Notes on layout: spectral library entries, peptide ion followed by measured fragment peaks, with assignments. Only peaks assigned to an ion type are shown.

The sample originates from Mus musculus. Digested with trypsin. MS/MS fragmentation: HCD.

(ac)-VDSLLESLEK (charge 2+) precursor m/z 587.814
201.123 (100%) int. SL
86.097 (99%) immonium L/I
114.091 (85%) a1
718.396 (51%) y6
257.113 (45%) b2
229.118 (40%) a2
344.144 (38%) b3
918.512 (34%) y8
326.133 (29%) b3-H2O
147.113 (28%) y1
129.102 (26%) y1-H2O
476.269 (25%) y4
605.313 (19%) y5
1033.540 (16%) y9
130.086 (15%) y1-NH3
183.113 (14%) int. SL-H2O
312.155 (14%) int. LES-H2O
84.081 (14%) immonium K-NH3
173.128 (13%) int. SL-CO
831.480 (13%) y7
330.166 (12%) int. LES
258.143 (10%) y2-H2O
439.217 (9%) b4-H2O
239.102 (9%) b2-H2O
102.055 (9%) immonium E
ID confidence: 85%